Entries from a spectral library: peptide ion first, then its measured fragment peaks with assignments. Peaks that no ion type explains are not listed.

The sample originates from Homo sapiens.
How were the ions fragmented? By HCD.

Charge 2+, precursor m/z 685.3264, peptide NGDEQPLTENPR
155.046: 4% = b2-NH3
172.073: 14% = b2
175.121: 4% = y1
270.074: 4% = b3-NH3
272.173: 7% = y2
287.102: 8% = b3
386.218: 15% = y3
416.145: 4% = b4
515.264: 6% = y4
616.312: 15% = y5
729.392: 12% = y6
826.448: 100% = y7
937.486: 4% = y8-NH3
954.501: 6% = y8
1083.546: 5% = y9
ID confidence: high, 99%

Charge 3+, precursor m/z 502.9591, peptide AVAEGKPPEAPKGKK
102.054: 3% = imm(E)
129.102: 47% = y1-H2O
130.086: 3% = y1-NH3
143.118: 100% = a2
147.112: 5% = y1
171.112: 40% = b2
173.092: 5% = internal AE-CO
186.123: 51% = internal GK
201.086: 9% = internal AE
242.149: 7% = b3
297.155: 6% = internal EGK-H2O
315.163: 5% = internal EGK
332.229: 4% = y3
386.202: 7% = internal AEGK
446.253: 5% = y13(3+)
467.282: 4% = y9-H2O(2+)
476.283: 44% = y9(2+)
557.374: 10% = y5
568.841: 14% = y11(2+)
624.351: 6% = y12-H2O(2+)
628.413: 5% = y6
633.361: 12% = y12(2+)
659.873: 3% = y13-H2O(2+)
668.880: 42% = y13(2+)
854.509: 15% = y8
933.555: 5% = y9-H2O
951.560: 97% = y9
ID confidence: high, 99%

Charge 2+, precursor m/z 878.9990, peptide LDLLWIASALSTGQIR
159.091: 9% = imm(W)
175.118: 8% = y1
199.180: 2% = internal LL-CO
201.123: 2% = a2
227.175: 4% = internal LL
229.118: 15% = b2
272.176: 10% = internal LW-CO
300.171: 14% = internal LW
342.202: 49% = b3
413.255: 12% = internal LLW
427.288: 7% = a4
455.285: 12% = b4
473.281: 10% = y4
528.280: 17% = internal DLLW
574.330: 12% = y5
613.368: 11% = a5
641.364: 19% = b5
643.358: 2% = y6-H2O
661.363: 34% = y6
754.445: 7% = b6
774.448: 32% = y7
845.482: 25% = y8
932.516: 55% = y9
985.540: 4% = y10-H2O
1003.552: 100% = y10
1098.621: 4% = y11-H2O
1116.635: 61% = y11
1302.716: 37% = y12
1415.803: 4% = y13
ID confidence: high, 99%